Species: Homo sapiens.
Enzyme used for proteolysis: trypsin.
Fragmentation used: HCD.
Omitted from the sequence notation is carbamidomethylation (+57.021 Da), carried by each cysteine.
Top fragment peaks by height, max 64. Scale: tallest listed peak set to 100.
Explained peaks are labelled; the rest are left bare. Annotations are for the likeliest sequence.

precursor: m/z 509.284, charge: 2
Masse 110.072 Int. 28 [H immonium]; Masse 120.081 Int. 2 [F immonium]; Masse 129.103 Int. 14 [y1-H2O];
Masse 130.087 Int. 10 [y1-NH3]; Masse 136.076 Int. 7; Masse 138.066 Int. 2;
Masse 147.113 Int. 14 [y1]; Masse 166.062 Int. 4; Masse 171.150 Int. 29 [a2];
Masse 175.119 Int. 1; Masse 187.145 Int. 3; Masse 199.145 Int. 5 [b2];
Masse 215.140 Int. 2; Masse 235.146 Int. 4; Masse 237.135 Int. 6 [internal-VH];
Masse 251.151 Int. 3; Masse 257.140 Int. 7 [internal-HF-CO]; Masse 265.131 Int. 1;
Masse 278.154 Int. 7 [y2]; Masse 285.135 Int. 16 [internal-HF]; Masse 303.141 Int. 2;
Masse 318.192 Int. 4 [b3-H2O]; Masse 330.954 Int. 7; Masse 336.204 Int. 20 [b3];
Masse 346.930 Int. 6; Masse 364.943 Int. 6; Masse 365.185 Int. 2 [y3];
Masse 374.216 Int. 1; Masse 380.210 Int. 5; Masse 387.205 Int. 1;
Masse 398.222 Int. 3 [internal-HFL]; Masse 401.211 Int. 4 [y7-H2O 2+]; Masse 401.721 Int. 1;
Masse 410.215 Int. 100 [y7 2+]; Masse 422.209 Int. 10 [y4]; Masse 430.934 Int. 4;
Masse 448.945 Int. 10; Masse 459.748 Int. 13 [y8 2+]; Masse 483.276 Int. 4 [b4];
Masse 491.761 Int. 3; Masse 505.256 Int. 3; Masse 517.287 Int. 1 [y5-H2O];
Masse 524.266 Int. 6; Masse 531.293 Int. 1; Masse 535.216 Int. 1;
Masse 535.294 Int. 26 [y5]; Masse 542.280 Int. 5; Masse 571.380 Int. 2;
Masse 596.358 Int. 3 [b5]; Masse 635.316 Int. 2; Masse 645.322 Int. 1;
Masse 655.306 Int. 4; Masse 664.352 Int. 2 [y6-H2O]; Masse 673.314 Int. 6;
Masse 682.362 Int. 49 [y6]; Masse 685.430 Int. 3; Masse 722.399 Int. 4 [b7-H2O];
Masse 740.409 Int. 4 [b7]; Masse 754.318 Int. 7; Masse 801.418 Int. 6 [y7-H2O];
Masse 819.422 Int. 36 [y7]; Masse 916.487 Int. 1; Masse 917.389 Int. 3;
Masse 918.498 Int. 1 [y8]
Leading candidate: VVHFLGSMK (confident)
Mods: none | Formula: C47H76N12O11S | Calculated monoisotopic mass: 1016.5477 Da | Matched intensity: 78% | Protein match: Glycogenin-2 (GYG2, O15488) | Position in protein: 243-251 | Precursor neutral mass: 1016.553 Da | Order not shown by the fragments: none